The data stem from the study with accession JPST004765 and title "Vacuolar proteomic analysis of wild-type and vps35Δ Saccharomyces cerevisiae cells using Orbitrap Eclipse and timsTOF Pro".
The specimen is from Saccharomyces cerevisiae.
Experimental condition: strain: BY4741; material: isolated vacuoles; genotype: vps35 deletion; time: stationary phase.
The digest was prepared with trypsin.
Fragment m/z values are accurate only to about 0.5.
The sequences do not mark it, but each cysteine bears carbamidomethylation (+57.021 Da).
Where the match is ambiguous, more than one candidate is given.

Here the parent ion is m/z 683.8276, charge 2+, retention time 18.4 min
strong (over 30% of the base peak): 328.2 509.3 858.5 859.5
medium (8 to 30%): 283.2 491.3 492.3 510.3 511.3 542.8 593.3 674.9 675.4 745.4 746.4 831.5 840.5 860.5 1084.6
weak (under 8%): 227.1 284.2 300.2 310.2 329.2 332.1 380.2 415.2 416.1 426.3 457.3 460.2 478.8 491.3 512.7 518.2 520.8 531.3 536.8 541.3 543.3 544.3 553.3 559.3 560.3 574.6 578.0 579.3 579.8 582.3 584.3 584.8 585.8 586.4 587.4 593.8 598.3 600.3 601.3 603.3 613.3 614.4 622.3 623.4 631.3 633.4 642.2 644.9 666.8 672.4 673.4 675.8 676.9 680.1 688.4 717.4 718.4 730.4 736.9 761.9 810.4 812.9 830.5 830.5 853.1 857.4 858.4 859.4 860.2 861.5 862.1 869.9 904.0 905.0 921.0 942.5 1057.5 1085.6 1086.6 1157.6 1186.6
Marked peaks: y4+ 509.3, b7+ 858.5, y4+ M+1 510.3, b6+ 745.4, y4-H2O+ 491.3, y2+ 283.2, b6+ M+1 746.4, b10++ 593.3, prec-H2O++ 674.9, b9+ 1084.6, b7-H2O+ 840.5, b9++ 542.8, b9+ M+1 1085.6, y5+ 622.3, b5+ 559.3, y5+ M+1 623.4, b7+ M+1 859.4, b5-H2O+ 541.3, b5+ M+1 560.3
Match: KVDESWLPETY
Est. probability: 98%
PTMs: none | Mass error: -3.4 ppm | Explained intensity: 50% | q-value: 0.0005 | Taxon: Saccharomyces cerevisiae | Observed mass: 1365.641 Da | Specificity: one end was not made by the enzyme | Stretches of unproven order: K1-S5, P8-E9